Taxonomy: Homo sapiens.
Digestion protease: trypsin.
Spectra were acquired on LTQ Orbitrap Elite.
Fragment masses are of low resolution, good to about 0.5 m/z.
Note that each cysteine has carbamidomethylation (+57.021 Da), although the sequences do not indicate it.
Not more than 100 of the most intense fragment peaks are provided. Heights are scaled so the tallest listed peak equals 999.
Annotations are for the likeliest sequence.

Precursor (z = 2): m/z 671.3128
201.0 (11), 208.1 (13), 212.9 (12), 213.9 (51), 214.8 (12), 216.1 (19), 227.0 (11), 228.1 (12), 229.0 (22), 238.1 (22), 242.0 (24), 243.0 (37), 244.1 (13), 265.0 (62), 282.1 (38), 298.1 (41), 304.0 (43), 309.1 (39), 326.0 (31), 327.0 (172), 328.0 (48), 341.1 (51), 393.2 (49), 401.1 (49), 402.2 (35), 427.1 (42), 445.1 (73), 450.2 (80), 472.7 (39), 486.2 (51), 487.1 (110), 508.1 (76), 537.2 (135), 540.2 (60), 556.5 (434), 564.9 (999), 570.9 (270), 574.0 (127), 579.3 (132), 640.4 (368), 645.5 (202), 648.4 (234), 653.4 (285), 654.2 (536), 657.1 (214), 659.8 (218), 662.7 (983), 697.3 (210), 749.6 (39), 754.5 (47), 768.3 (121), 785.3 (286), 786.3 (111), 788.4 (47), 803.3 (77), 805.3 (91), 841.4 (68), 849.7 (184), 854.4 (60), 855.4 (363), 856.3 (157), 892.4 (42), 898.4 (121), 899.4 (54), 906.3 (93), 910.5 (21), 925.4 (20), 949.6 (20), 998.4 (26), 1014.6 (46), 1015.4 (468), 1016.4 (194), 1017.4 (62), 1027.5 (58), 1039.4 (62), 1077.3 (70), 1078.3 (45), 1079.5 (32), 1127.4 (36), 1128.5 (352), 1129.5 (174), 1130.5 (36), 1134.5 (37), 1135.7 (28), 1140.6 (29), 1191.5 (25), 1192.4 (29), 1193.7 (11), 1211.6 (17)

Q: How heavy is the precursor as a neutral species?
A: Using (m/z − 1.00728) × 2, the mass is 1340.611 Da.

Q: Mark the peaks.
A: 208.1 (y2+ +GK(+4)), 265.0 (y3+ +G), 393.2 (y4+ +Q), 450.2 (y5+ +G), 537.2 (y6+ +S), 697.3 (y7+ +C), 768.3 (y8+ +A), 855.4 (y9+ +S), 1015.4 (y10+ +C), 508.1 (y10++), 1128.5 (y11+ +L), 564.9 (y11++), 327.0 (b3+ +NVL), 487.1 (b4+ +C), 805.3 (b7+ +SAC), 892.4 (b8+ +S), 1077.3 (b10+ +GQ), 1134.5 (b11+ +G), 1191.5 (b12+ +G), 998.4 (y10-NH3+), 788.4 (b7-NH3+), 662.7 (precursor-H2O++), 856.3 (y9+ isotope), 1016.4 (y10+ isotope), 1078.3 (b10+ isotope), 1129.5 (y11+ isotope), 1135.7 (b11+ isotope)

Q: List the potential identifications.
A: NVLCSACSGQGGK(+4)
Conf.: 0.99